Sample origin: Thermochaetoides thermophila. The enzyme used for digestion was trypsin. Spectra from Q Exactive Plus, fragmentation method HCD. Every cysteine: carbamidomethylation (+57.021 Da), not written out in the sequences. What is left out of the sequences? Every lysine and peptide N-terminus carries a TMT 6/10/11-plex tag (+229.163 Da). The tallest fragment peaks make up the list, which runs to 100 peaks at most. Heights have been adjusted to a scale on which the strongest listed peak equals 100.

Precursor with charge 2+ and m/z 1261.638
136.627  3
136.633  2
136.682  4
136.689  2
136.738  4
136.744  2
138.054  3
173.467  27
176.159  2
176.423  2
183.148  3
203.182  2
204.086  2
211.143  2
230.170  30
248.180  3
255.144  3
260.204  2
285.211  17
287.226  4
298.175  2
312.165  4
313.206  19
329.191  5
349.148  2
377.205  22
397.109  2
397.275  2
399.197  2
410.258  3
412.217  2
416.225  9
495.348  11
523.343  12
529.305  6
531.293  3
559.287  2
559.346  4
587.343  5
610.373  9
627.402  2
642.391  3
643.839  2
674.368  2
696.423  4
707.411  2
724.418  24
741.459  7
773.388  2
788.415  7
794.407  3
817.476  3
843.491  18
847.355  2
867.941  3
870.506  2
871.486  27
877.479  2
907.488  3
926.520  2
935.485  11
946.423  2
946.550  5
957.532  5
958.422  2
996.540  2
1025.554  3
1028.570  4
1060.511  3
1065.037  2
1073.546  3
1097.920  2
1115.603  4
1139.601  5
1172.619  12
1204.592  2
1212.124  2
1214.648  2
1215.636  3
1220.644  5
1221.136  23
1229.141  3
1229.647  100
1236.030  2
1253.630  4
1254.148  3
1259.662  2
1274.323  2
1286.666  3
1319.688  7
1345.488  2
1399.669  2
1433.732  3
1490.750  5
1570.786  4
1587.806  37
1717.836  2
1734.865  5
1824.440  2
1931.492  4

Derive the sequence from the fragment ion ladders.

The precursor sits at m/z 1261.638 with charge 2+, so the neutral mass is 2521.261 Da.

y ladder (C-terminus first), start = water + proton (19.018):
y? 329.191: +310.173 = an unassigned stretch
y? 416.225: +87.034 = S
y? 529.305: +113.080 = L/I
y? 642.391: +113.086 = L/I
y? 741.459: +99.068 = V
y? 870.506: +129.047 = E
y? 957.532: +87.026 = S
y? 1028.570: +71.038 = A
y? 1115.603: +87.033 = S
y? 1172.619: +57.016 = G
y? 1319.688: +147.069 = F
y? 1433.732: +114.044 = N
y? 1490.750: +57.018 = G
y? 1587.806: +97.056 = P
y? 1734.865: +147.059 = F
From the final y ion to the full peptide (MH+): 787.40 = an unassigned stretch

b-ion ladder, read starting at the N-terminus, from a single proton (1.007):
b1 377.205: +376.198 = M(+15.99) with the terminal +229.16
b3 587.343: +210.138 = perhaps L/I + P (order unknown)
b4 674.368: +87.025 = S
b5 788.415: +114.047 = N
b6 935.485: +147.070 = F

Combined: M(ox)[210.138 Da]SNFPGNFGSASEVLLS[310.173 Da]. These steps give only the mass of each gap. L = Leu or Ile.

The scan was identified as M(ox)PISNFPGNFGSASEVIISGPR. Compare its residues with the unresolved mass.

- PI: calculated 210.137, observed 210.138
- GPR: calculated 310.175, observed 310.173
Whole peptide: calculated 2521.284 Da, measured 2521.261.

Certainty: highly likely, 90%
Peak labels:
| m/z | ion |
|---|---|
| 230.170 | intact tag |
| 255.144 | y2-NH3+ |
| 298.175 | int. PIS |
| 312.165 | y3-NH3+ |
| 329.191 | y3+ |
| 349.148 | int. SNF |
| 377.205 | b1+ |
| 399.197 | y4-NH3+ |
| 410.258 | b2-CH4SO+ |
| 412.217 | int. PISN |
| 416.225 | y4+ |
| 523.343 | b3-CH4SO+ |
| 529.305 | y5+ |
| 559.287 | int. PISNF |
| 559.346 | a3+ |
| 587.343 | b3+ |
| 610.373 | b4-CH4SO+ |
| 642.391 | y6+ |
| 674.368 | b4+ |
| 724.418 | b5-CH4SO+ |
| 741.459 | y7+ |
| 788.415 | b5+ |
| 794.407 | y16++ |
| 867.941 | y17++ |
| 870.506 | y8+ |
| 871.486 | b6-CH4SO+ |
| 907.488 | a6+ |
| 935.485 | b6+ |
| 957.532 | y9+ |
| 1025.554 | b8-CH4SO+ |
| 1028.570 | y10+ |
| 1065.037 | y21-NH3++ |
| 1073.546 | y21++ |
| 1115.603 | y11+ |
| 1139.601 | b9-CH4SO+ |
| 1172.619 | y12+ |
| 1229.647 | precursor-CH4SO++ |
| 1286.666 | b10-CH4SO+ |
| 1319.688 | y13+ |
| 1433.732 | y14+ |
| 1490.750 | y15+ |
| 1570.786 | y16-NH3+ |
| 1587.806 | y16+ |
| 1717.836 | y17-NH3+ |
| 1734.865 | y17+ |